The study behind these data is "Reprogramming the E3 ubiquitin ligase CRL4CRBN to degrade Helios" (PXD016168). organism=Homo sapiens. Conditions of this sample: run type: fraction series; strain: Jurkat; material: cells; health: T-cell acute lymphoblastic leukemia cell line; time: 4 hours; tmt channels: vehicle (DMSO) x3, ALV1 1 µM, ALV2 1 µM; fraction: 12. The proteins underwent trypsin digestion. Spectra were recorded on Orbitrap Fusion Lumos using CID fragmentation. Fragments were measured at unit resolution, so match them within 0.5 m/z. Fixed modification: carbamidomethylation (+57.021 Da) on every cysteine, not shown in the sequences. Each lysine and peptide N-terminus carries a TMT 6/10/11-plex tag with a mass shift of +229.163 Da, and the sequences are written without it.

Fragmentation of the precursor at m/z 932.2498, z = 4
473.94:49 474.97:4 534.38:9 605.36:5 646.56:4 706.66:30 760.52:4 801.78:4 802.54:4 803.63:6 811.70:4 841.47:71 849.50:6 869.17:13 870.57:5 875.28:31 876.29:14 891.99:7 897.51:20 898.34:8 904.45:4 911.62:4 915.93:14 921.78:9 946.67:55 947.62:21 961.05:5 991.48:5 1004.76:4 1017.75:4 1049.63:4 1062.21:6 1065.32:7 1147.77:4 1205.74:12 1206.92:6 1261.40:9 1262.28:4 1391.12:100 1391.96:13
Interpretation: FSGFGSGAGGKPLEGLSN[Deamidated]GNNITSAPPFASAK
Estimated probability: 85%
Molecular formula: C158[13C]12H264N39[15N]3O51; Mass error: +0.8 ppm; Matched intensity: 68%; Bond coverage: 12 of 31; Protein match: Nuclear pore complex protein Nup50 (NUP50, Q9UKX7); Neutral mass: 3724.970 Da; Stretches of unproven order: F1-K11, P12-L13, E14-L16, G19-N20, N21-I22, T23-S24, P27-F28, S30-K32
Ion assignments: 473.94 -> y7++, 534.38 -> y3+, 605.36 -> y4+, 706.66 -> b11++, 811.70 -> b13++, 841.47 -> a7+, 849.50 -> y6+, 946.67 -> y7+, 947.62 -> y7+ isotope, 961.05 -> b16++, 1004.76 -> b17++, 1017.75 -> y8+, 1062.21 -> b18++, 1147.77 -> b20++, 1205.74 -> y10+, 1206.92 -> y10+ isotope, 1261.40 -> b22++, 1391.12 -> b25++